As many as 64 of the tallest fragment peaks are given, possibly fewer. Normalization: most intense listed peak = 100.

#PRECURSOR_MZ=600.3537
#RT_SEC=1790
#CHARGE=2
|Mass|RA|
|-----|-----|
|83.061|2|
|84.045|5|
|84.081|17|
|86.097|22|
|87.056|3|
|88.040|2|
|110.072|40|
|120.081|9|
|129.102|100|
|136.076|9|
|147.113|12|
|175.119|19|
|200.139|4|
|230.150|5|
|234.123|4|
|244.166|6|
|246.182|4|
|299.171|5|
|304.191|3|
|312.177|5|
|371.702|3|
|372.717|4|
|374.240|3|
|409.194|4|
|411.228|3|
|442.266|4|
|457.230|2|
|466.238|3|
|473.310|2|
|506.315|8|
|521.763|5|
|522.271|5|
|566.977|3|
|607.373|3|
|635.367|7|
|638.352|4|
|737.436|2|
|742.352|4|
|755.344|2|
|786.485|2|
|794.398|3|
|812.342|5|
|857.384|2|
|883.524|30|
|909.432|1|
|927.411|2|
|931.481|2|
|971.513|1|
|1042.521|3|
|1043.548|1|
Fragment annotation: Imm-E-H2O 84.045, Imm-K-NH3 84.081, Imm-L/I 86.097, y1-H2O 129.102, y1 147.113, y2 246.182, b3-H2O 299.171, y3 374.240, int. PELA 411.228, y8^2 442.266, y4 473.310, y9^2 506.315, b6-H2O 638.352, y8 883.524
Candidate: STKPELAVQVK
How sure: high
Other possibilities: -
Modified residues: none
Calculated monoisotopic mass: 1198.6921 Da
Precursor mass error: +0.6 ppm
Explained intensity: 55%
Backbone bonds with an ion: 6 of 10
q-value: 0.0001
Order not fixed by the main ion series: S1-T2, P4-A7

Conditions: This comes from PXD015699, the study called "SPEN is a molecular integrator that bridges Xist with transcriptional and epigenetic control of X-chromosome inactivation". This sample is of Mus musculus origin. Recorded for this sample: material: nuclear extract; extract: GFP-trap immunoprecipitate. The proteins underwent trypsin digestion. Fragmentation: HCD; instrument: Q Exactive HF-X.